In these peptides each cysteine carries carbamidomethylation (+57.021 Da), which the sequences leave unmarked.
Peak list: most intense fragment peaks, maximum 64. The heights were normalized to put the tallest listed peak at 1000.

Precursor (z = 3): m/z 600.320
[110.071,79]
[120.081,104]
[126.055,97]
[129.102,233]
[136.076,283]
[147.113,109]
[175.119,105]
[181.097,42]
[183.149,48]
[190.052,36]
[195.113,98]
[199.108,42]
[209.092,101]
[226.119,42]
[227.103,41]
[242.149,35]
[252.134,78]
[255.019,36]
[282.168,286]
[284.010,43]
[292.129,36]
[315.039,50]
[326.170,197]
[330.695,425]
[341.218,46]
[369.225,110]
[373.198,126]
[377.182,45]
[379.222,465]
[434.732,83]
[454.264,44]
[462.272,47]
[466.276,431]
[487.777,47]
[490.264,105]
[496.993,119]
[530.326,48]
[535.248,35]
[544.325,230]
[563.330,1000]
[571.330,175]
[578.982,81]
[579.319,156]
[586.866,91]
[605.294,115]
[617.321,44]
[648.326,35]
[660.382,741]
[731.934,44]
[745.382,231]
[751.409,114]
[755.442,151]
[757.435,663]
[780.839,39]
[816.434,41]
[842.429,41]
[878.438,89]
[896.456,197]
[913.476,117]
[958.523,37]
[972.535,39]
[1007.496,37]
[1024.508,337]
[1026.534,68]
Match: EPAPLDKYQPPPPPPR
Confidence: 99%
Other candidates: nothing close
PTMs: none | Theoretical neutral mass: 1797.9414 Da | Cleavages seen: 7 of 15 | Source protein: Genetic suppressor element 1 (GSE1, Q14687) | Protein positions: 642-657 | Taxon: Homo sapiens | Observed mass: 1797.938 Da
Peak annotations:
[110.071,79] "unassigned"
[120.081,104] "unassigned"
[126.055,97] "unassigned"
[129.102,233] "unassigned"
[136.076,283] "Imm-Y"
[147.113,109] "unassigned"
[175.119,105] "y1"
[181.097,42] "unassigned"
[183.149,48] "unassigned"
[190.052,36] "unassigned"
[195.113,98] "internal PP"
[199.108,42] "a2"
[209.092,101] "b2-H2O"
[226.119,42] "internal QP"
[227.103,41] "b2"
[242.149,35] "unassigned"
[252.134,78] "unassigned"
[255.019,36] "unassigned"
[282.168,286] "y5++"
[284.010,43] "unassigned"
[292.129,36] "internal YQ"
[315.039,50] "unassigned"
[326.170,197] "internal PLD"
[330.695,425] "y6++"
[341.218,46] "unassigned"
[369.225,110] "y3"
[373.198,126] "unassigned"
[377.182,45] "b4-H2O"
[379.222,465] "y7++"
[434.732,83] "y8-NH3++"
[454.264,44] "internal PLDK"
[462.272,47] "unassigned"
[466.276,431] "y4"
[487.777,47] "unassigned"
[490.264,105] "b5-H2O"
[496.993,119] "unassigned"
[530.326,48] "unassigned"
[535.248,35] "internal DKYQ"
[544.325,230] "unassigned"
[563.330,1000] "y5"
[571.330,175] "unassigned"
[578.982,81] "unassigned"
[579.319,156] "unassigned"
[586.866,91] "unassigned"
[605.294,115] "b6-H2O"
[617.321,44] "unassigned"
[648.326,35] "unassigned"
[660.382,741] "y6"
[731.934,44] "unassigned"
[745.382,231] "unassigned"
[751.409,114] "unassigned"
[755.442,151] "unassigned"
[757.435,663] "y7"
[780.839,39] "unassigned"
[816.434,41] "unassigned"
[842.429,41] "unassigned"
[878.438,89] "unassigned"
[896.456,197] "b8-H2O"
[913.476,117] "unassigned"
[958.523,37] "unassigned"
[972.535,39] "unassigned"
[1007.496,37] "unassigned"
[1024.508,337] "b9-H2O"
[1026.534,68] "unassigned"

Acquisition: Organism(s): Homo sapiens. The peptides come from proteins digested with trypsin. MS/MS fragmentation: HCD.